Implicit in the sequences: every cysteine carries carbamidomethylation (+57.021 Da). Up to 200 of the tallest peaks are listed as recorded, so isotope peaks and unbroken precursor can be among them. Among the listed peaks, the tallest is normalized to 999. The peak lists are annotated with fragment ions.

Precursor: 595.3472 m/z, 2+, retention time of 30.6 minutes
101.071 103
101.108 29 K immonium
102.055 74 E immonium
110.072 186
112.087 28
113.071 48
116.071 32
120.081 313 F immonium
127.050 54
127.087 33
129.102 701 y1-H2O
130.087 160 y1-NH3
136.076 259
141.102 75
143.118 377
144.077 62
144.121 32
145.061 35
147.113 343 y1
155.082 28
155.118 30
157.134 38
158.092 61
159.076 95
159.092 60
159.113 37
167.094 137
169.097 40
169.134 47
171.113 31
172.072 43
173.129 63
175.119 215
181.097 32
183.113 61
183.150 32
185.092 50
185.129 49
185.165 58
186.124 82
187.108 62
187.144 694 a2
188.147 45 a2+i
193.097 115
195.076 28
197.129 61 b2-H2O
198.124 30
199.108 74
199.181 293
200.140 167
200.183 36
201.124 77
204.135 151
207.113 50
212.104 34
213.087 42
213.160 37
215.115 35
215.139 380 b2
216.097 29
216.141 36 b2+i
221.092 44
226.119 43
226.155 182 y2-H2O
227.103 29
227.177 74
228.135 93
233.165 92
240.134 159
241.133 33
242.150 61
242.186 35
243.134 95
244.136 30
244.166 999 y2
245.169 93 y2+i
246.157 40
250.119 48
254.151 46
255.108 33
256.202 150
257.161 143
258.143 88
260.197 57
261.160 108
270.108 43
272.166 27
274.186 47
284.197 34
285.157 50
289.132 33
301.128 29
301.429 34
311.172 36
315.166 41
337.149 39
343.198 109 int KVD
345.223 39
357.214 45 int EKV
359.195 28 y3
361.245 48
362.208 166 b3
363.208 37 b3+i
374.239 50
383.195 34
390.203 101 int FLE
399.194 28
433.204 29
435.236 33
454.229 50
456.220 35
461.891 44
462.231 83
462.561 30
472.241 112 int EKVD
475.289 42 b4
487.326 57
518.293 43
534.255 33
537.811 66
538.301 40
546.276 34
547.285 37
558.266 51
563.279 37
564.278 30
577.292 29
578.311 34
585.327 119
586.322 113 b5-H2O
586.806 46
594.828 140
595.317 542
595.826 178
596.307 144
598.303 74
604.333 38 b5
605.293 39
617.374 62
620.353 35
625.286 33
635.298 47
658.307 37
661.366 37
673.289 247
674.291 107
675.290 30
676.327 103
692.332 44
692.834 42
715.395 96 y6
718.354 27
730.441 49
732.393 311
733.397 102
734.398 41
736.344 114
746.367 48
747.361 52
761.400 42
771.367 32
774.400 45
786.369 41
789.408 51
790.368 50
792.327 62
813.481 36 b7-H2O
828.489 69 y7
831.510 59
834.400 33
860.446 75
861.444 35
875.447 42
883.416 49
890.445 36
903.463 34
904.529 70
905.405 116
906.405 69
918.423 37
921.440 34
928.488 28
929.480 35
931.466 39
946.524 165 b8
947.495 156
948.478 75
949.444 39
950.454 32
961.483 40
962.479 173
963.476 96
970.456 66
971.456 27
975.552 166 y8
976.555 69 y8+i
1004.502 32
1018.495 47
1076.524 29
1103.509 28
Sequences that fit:
1. TIFLEKVDPK, 99%
Modified residues: none; Theoretical neutral mass: 1188.6754 Da; Intensity explained: 32%; Cleavages seen: 7 of 9; Neutral mass: 1188.680 Da

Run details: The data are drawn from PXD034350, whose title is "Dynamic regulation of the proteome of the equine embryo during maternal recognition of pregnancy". The origin of the sample is Equus caballus. Conditions of this sample: material: embryo (conceptus). The peptides result from digestion with trypsin. Fragment spectra were generated by HCD and measured on Q Exactive HF.